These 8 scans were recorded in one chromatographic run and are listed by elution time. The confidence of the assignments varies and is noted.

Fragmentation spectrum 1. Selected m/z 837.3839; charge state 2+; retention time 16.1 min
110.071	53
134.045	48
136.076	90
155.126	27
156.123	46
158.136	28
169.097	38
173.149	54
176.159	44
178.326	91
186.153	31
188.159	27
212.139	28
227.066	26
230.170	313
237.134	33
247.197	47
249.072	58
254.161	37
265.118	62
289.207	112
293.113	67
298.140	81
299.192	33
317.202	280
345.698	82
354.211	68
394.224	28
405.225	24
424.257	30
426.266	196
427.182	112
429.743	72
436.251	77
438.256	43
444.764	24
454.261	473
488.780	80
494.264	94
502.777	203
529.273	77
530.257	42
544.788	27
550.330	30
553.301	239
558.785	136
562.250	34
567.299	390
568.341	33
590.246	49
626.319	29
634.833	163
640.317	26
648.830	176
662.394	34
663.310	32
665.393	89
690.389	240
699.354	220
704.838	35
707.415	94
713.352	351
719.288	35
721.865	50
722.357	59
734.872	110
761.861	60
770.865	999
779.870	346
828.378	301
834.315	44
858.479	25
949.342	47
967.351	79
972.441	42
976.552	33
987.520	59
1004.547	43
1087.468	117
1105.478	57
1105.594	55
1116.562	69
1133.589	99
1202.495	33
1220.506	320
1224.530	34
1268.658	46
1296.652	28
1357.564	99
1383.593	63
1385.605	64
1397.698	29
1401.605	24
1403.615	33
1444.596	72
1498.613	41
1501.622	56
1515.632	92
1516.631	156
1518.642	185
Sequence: [+229.1629]-SHPRPAEEYEDD [0.99]
Calculated monoisotopic mass: 1672.7532 Da | Intensity explained: 64% | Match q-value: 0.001 | Source protein: Titin (Ttn, A2ASS6) | Cleavage: one end was not made by the enzyme | Order taken from the database: P3-R4, P5-A6
Assigned peaks: immonium H 110.071; y(1) 134.045; immonium Y 136.076; internal PA 169.097; intact tag 230.170; y(2) 249.072; internal PR 254.161; internal EY-CO 265.118; a(1) 289.207; internal EY 293.113; internal PAE 298.140; b(1) 317.202; a(2) 426.266; internal PAEE 427.182; b(6)-NH3++ 429.743; b(2)-H2O 436.251; b(6)++ 438.256; b(2) 454.261; b(7)-NH3++ 494.264; b(7)++ 502.777; b(8)-NH3++ 558.785; b(8)++ 567.299; internal PAEEY 590.246; b(9)-NH3++ 640.317; b(9)++ 648.830; b(4)-NH3 690.389; b(10)-NH3++ 704.838; b(4) 707.415; b(10)++ 713.352; internal PAEEYE 719.288; b(11)-H2O++ 761.861; b(11)++ 770.865; p-H2O++ 828.378; b(6)-NH3 858.479; y(8)-H2O 949.342; y(8) 967.351; a(7) 976.552; b(7)-NH3 987.520; b(7) 1004.547; a(8) 1105.594; b(8)-NH3 1116.562; b(8) 1133.589; y(10)-H2O 1202.495; y(10) 1220.506; a(9) 1268.658; b(9) 1296.652; y(11) 1357.564

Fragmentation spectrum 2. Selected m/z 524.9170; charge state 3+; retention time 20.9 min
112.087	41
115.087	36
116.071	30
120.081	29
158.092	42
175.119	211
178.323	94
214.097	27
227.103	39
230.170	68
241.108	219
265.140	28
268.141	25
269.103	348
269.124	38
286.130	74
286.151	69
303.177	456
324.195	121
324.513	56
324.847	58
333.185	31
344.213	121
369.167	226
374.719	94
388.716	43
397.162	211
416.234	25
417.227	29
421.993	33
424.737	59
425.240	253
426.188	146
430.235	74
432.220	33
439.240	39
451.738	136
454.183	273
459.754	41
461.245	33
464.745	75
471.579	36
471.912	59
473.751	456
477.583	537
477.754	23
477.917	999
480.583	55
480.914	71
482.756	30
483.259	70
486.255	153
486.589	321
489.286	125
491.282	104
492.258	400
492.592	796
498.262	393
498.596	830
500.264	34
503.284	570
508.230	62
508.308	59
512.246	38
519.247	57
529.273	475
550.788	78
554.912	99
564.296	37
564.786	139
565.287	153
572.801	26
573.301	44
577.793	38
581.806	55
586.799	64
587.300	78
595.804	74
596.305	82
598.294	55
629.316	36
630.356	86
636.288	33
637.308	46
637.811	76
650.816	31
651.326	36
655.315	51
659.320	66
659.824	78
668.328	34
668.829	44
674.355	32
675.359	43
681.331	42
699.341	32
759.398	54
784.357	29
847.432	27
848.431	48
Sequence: [+229.1629]-NFRETS[+79.9663]PEQR [0.95]
Calculated monoisotopic mass: 1571.7296 Da | Intensity explained: 25% | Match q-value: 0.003 | Source protein: Desmin (Des, P31001) | Cleavage: one end was not made by the enzyme | Order taken from the database: none
Assigned peaks: immonium R-NH3 112.087; immonium F 120.081; y(1)-NH3 158.092; y(1) 175.119; intact tag 230.170; y(4)++ 265.140; y(2)-NH3 286.151; y(2) 303.177; b(3)++ 324.195; b(1) 344.213; b(4)++ 388.716; b(5)-H2O++ 430.235; y(3) 432.220; b(5)++ 439.240; b(6)-H3PO4++ 473.751; b(2) 491.282; p-H3PO4+++ 492.258; y(4)-NH3 512.246; y(4) 529.273; b(8)-H3PO4++ 586.799; b(8)-H3PO4++ iso1 587.300; y(5)-H3PO4 598.294; b(3)-NH3 630.356; y(6)-H3PO4 699.341; b(4)-NH3 759.398

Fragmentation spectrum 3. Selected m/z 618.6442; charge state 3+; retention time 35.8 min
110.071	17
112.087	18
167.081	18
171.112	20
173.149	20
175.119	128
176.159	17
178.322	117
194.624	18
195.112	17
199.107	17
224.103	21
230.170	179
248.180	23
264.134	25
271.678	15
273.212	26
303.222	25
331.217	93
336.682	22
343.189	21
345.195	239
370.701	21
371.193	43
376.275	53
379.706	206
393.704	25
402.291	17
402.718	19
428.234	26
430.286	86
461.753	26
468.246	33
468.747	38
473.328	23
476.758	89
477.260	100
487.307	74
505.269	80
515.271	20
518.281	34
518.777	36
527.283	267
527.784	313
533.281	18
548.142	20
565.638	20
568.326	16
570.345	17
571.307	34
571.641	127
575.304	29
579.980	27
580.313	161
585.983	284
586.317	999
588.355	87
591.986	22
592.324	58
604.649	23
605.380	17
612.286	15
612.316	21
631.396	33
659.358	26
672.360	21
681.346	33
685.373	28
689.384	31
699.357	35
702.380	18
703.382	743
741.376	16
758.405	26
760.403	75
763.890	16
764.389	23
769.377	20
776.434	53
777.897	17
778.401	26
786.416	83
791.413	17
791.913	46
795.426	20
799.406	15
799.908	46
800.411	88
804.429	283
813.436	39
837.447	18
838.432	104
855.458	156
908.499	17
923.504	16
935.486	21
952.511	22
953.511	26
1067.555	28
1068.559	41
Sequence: [+229.1629]-TVGTNTPPS[+79.9663]PGFGRR as its M+1 isotope [0.80] / [+229.1629]-TVGTN[+0.9840]T[+79.9663]PPSPGFGRR [0.10]
Source protein: Tensin-1 (Tns1, E9Q0S6)
Assigned peaks (best match): immonium R-NH3 112.087; y(1) 175.119; y(3)++ 194.624; intact tag 230.170; a(1) 303.222; b(1) 331.217; y(6)-NH3++ 336.682; y(6)++ 345.195; y(7)-H3PO4++ 379.706; a(2) 402.291; y(8)-H3PO4++ 428.234; b(2) 430.286; y(9)-H3PO4++ 476.758; y(9)-H3PO4++ iso1 477.260; b(3) 487.307; internal PGFGR 515.271; y(4)-NH3 518.281; y(10)-H3PO4++ 527.283; y(10)-H3PO4++ iso1 527.784; b(4)-H2O 570.345; y(5)-NH3 575.304; b(4) 588.355; y(5) 592.324; y(6)-NH3 672.360; b(5)-NH3 685.373; y(6) 689.384; y(7)-H3PO4 758.405; b(6)-NH3 786.416; y(8)-H3PO4 855.458; y(9)-H3PO4 952.511; y(9)-H3PO4 iso1 953.511

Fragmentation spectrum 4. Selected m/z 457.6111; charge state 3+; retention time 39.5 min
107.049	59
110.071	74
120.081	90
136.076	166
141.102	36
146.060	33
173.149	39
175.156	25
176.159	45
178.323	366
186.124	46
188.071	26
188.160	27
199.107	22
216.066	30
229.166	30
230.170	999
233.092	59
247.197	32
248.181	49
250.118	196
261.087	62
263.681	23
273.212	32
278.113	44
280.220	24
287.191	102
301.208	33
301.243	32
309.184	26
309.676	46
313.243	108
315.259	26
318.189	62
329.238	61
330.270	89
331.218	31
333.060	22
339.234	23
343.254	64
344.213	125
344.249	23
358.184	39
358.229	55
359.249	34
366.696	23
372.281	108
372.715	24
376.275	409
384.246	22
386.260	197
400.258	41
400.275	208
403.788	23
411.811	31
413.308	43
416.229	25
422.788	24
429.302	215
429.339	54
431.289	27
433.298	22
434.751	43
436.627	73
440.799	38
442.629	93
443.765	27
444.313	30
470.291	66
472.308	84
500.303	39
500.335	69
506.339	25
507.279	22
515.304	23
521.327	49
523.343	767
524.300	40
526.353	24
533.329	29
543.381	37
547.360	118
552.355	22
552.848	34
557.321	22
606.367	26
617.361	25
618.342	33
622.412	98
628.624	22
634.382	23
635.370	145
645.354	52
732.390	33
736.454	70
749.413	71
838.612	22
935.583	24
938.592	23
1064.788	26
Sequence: NYK[+229.1629]NVFK[+229.1629] [0.98]
Calculated monoisotopic mass: 1369.8124 Da | Intensity explained: 47% | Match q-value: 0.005 | Source protein: Calsequestrin-1 (Casq1, O09165) | Order taken from the database: N1-Y2
Assigned peaks: immonium F 120.081; immonium Y 136.076; intact tag 230.170; a(2) 250.118; b(2)-NH3 261.087; b(2) 278.113; b(3)-H2O++ 309.184; b(3)-NH3++ 309.676; b(3)++ 318.189; y(1)-NH3 359.249; b(4)-NH3++ 366.696; y(1) 376.275; b(5)-NH3++ 416.229; y(2) 523.343; y(5)++ 547.360; b(3)-H2O 617.361; b(3)-NH3 618.342; y(3) 622.412; b(3) 635.370; b(4)-NH3 732.390; y(4) 736.454; b(4) 749.413

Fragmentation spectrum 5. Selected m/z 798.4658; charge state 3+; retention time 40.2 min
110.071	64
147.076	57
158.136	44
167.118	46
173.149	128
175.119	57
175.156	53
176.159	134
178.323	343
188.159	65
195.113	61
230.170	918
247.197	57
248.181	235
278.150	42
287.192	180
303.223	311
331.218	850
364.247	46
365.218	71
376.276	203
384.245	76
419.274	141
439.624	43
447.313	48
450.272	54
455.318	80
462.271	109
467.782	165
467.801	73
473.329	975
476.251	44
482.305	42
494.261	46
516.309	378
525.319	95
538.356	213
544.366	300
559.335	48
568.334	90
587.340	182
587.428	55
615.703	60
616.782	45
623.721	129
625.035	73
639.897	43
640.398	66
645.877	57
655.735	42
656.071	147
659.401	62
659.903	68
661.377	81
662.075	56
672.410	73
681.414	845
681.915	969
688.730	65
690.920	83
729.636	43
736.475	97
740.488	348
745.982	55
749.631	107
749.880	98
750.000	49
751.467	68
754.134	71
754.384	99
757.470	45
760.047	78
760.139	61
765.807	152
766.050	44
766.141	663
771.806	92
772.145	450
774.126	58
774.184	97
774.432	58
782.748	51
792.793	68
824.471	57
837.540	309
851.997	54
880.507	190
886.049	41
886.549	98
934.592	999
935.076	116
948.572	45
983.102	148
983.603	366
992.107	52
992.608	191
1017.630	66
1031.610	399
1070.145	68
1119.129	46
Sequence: [+229.1629]-TPPPTTPK[+229.1629]T[+79.9663]PPPVAPK[+229.1629] [0.99]
Calculated monoisotopic mass: 2392.3740 Da | Intensity explained: 51% | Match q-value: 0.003 | Source protein: Synaptopodin 2-like protein (Synpo2l, Q8BWB1) | Order taken from the database: P4-T6, P7-K8, P12-V13
Assigned peaks: intact tag 230.170; a(1) 303.223; b(1) 331.218; internal PPVA 365.218; y(1) 376.276; y(6)++ 419.274; y(2)-H2O 455.318; internal PPPVA 462.271; y(7)++ 467.801; y(2) 473.329; internal PPPTT 494.261; b(3) 525.319; y(3) 544.366; b(8)++ 639.897; b(8)++ iso1 640.398; b(9)-H3PO4++ 681.414; b(9)-H3PO4++ iso1 681.915; y(10)-H3PO4++ 736.475; y(5) 740.488; p-H3PO4+++ 765.807; p-NH3+++ 792.793; b(6) 824.471; y(6) 837.540; y(13)-H3PO4++ 886.049; y(7) 934.592; y(15)-H3PO4++ 983.102; y(8)-H3PO4 1017.630

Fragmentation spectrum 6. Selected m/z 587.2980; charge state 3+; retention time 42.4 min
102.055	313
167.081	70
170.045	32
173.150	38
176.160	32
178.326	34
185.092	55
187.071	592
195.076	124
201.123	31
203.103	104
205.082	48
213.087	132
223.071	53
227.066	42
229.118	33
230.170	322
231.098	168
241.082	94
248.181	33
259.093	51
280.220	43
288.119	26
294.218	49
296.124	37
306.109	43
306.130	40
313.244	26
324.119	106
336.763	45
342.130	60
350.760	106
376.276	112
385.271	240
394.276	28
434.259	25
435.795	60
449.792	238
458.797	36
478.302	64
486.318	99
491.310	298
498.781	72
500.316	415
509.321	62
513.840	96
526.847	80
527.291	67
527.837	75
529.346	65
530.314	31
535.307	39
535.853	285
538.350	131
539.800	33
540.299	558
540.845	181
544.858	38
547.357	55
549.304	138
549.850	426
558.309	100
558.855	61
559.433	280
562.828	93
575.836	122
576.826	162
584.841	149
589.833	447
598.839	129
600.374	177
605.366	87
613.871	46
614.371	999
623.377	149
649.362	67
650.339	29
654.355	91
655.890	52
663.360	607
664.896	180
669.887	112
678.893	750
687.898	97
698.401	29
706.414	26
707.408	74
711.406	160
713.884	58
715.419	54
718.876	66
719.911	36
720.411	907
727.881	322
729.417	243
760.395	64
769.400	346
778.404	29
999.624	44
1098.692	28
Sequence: [+229.1629]-K[+229.1629]LS[+79.9663]ETVEETEG [0.99]
Calculated monoisotopic mass: 1758.8694 Da | Intensity explained: 59% | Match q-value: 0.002 | Source protein: Titin (Ttn, A2ASS6) | Cleavage: one end was not made by the enzyme | Order taken from the database: E10-G11
Assigned peaks: immonium E 102.055; y(2)-H2O 187.071; internal TV 201.123; internal ET-CO 203.103; y(2) 205.082; internal ET-H2O 213.087; internal VE 229.118; intact tag 230.170; internal ET 231.098; internal EE-H2O 241.082; internal EE 259.093; y(3)-H2O 288.119; b(1)++ 294.218; y(3) 306.130; b(2)++ 350.760; b(3)-H3PO4++ 385.271; b(3)++ 434.259; b(4)-H3PO4++ 449.792; b(4)++ 498.781; b(5)-H3PO4++ 500.316; b(5)-H2O++ 540.299; b(5)++ 549.304; b(6)-H3PO4++ 549.850; a(1) 559.433; b(6)-H2O++ 589.833; b(6)++ 598.839; b(7)-H3PO4++ 614.371; b(7)-H2O++ 654.355; b(7)++ 663.360; b(8)-H3PO4++ 678.893; b(8)-H2O++ 718.876; b(8)++ 727.881; b(9)-H3PO4++ 729.417; b(9)-H2O++ 769.400; b(9)++ 778.404; b(5)-H3PO4 999.624; b(6)-H3PO4 1098.692

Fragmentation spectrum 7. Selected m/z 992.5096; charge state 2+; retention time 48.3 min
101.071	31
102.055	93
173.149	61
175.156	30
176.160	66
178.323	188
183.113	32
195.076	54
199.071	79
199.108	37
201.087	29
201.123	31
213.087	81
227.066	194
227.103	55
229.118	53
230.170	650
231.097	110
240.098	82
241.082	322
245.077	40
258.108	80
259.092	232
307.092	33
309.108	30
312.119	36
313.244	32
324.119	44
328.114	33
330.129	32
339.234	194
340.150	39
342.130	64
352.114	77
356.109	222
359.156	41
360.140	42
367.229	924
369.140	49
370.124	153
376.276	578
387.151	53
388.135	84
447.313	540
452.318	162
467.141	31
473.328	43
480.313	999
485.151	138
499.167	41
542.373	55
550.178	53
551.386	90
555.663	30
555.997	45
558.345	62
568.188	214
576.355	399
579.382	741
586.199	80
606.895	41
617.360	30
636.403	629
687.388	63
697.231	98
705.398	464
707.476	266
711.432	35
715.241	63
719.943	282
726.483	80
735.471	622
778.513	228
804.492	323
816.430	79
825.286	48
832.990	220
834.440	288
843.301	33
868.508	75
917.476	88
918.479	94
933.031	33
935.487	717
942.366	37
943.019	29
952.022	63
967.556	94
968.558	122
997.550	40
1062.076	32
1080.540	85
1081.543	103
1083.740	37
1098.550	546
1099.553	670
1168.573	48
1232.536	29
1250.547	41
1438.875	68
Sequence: [+229.1629]-HLVGVC[+45.9877]YTEEEAK[+229.1629] as its M+2 isotope [0.99]
Calculated monoisotopic mass: 1981.0055 Da | Intensity explained: 71% | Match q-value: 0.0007 | Source protein: Cytochrome c1, heme protein, mitochondrial (Cyc1, Q9D0M3) | Order taken from the database: none
Assigned peaks: immonium E 102.055; internal EA 201.087; internal TE-H2O 213.087; intact tag 230.170; internal TE 231.097; internal EE-H2O 241.082; internal EE 259.092; internal EEA-H2O 312.119; internal EEA 330.129; a(1) 339.234; internal TEE-H2O 342.130; internal TEE 360.140; b(1) 367.229; internal EEE-H2O 370.124; y(1) 376.276; internal EEE 388.135; y(2) 447.313; a(2) 452.318; b(2) 480.313; a(3) 551.386; y(3)-H2O 558.345; y(3) 576.355; b(3) 579.382; b(4) 636.403; y(4)-H2O 687.388; y(4) 705.398; a(5) 707.476; b(5) 735.471; y(5)-H2O 816.430; y(5) 834.440; y(6)-H2O 917.476; y(6)-H2O iso1 918.479; y(6) 935.487; y(7)-H2O 1080.540; y(7)-H2O iso1 1081.543; y(7) 1098.550; y(7) iso1 1099.553

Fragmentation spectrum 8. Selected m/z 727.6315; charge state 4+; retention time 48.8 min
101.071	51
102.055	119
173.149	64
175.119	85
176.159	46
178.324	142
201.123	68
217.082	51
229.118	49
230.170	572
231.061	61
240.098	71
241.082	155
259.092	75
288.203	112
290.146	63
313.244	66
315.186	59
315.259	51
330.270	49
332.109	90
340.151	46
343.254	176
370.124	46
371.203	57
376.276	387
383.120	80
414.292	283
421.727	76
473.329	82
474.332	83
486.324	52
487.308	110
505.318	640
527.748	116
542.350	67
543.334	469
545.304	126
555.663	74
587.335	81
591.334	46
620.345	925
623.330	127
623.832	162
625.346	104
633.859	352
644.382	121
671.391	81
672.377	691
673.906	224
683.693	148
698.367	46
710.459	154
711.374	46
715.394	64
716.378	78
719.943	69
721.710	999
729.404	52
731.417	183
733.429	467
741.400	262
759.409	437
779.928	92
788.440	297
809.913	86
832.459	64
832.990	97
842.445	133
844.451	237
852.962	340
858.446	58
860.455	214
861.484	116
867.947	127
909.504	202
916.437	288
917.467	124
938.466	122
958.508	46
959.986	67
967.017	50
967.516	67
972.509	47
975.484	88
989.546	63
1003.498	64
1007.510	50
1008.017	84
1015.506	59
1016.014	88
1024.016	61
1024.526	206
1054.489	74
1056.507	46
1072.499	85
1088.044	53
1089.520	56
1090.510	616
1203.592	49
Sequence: unassigned

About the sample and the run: Taxonomy: Mus musculus. Recorded for this sample: strain: C57BL/6J; material: quadriceps muscle; extract: TiO2 phosphopeptide enrichment (acetyl-lysine flow-through); sex: male; mixed groups: young, aged, aged + Corylin, pooled reference. enzyme=trypsin. Measured on Orbitrap Fusion Lumos.